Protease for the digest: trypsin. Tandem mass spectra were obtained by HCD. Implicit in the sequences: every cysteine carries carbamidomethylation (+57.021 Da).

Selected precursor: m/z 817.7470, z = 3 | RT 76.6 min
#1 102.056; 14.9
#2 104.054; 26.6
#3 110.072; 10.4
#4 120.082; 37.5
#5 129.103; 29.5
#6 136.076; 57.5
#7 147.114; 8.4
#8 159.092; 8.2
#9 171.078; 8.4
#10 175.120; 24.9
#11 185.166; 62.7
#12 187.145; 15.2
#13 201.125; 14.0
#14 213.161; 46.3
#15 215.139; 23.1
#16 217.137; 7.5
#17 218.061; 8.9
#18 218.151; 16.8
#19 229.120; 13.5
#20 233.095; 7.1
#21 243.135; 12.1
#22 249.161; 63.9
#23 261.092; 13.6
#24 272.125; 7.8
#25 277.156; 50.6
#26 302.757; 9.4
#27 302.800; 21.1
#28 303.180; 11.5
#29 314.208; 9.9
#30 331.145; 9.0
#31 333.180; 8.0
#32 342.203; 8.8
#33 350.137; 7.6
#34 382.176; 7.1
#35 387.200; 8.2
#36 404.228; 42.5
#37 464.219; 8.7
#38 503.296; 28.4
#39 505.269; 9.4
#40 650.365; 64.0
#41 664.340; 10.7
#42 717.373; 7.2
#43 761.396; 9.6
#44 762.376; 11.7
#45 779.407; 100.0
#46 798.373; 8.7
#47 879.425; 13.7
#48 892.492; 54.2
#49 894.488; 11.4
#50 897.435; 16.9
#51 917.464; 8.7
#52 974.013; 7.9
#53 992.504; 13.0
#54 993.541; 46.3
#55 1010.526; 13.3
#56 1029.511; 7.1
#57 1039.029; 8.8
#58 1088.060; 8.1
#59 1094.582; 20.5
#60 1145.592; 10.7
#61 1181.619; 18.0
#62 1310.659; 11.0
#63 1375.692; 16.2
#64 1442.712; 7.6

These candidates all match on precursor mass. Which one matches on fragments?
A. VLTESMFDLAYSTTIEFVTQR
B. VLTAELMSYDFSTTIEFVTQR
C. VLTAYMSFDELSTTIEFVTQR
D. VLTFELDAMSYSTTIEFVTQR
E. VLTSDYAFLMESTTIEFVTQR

E, i.e. VLTSDYAFLMESTTIEFVTQR. Match counts for b and y ions: 12 for A, 12 for B, 12 for C, 12 for D and 15 for E.

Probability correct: 99%
Peak identities: 175.120 is y1 +R, 303.180 is y2 +Q, 404.228 is y3 +T, 503.296 is y4 +V, 650.365 is y5 +F, 779.407 is y6 +E, 892.492 is y7 +I, 993.541 is y8 +T, 1094.582 is y9 +T, 1181.619 is y10 +S, 1310.659 is y11 +E, 213.161 is b2 +VL, 314.208 is b3 +T, 897.435 is b8, 1010.526 is b9 +L, 387.200 is y3-NH3, 761.396 is y6-H2O, 762.376 is y6-NH3, 879.425 is b8-H2O, 992.504 is b9-H2O, 185.166 is a2, 187.145 is int(LT-CO), 201.125 is int(VT), 215.139 is int(LT), 233.095 is int(ME-CO), 243.135 is int(IE), 261.092 is int(ME), 350.137 is int(DYA), 382.176 is int(YAF), 102.056 is imm E, 104.054 is imm M, 120.082 is imm F, 136.076 is imm Y